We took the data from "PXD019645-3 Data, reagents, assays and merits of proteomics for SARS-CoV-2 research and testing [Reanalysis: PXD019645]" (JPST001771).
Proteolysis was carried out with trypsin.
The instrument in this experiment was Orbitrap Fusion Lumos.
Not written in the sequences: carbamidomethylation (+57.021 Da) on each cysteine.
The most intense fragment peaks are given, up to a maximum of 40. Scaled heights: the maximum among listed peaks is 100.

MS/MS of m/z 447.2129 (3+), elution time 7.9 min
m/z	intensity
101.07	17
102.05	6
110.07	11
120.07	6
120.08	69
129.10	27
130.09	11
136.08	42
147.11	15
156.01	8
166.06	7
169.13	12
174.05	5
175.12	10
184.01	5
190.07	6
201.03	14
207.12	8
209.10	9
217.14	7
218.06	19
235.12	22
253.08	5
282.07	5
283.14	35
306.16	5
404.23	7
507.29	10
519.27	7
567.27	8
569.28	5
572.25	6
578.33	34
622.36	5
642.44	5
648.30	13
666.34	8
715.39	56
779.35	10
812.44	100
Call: GCFYPHAFNVK
How sure: 95%
Calculated mass: 1338.6179 Da | Precursor mass error: -0.8 ppm | Share of listed intensity explained: 70% | Backbone bonds with an ion: 6 of 10 | Observed mass: 1338.617 Da
Annotated peaks:
812.44	y7
120.08	immonium F
715.39	y6
136.08	immonium Y
578.33	y5
129.10	y1-H2O
235.12	internal PH
218.06	b2
147.11	y1
130.09	y1-NH3
110.07	immonium H
507.29	y4
209.10	internal HA
207.12	internal PH-CO
666.34	internal PHAFNV
567.27	internal PHAFN
190.07	a2
306.16	internal PHA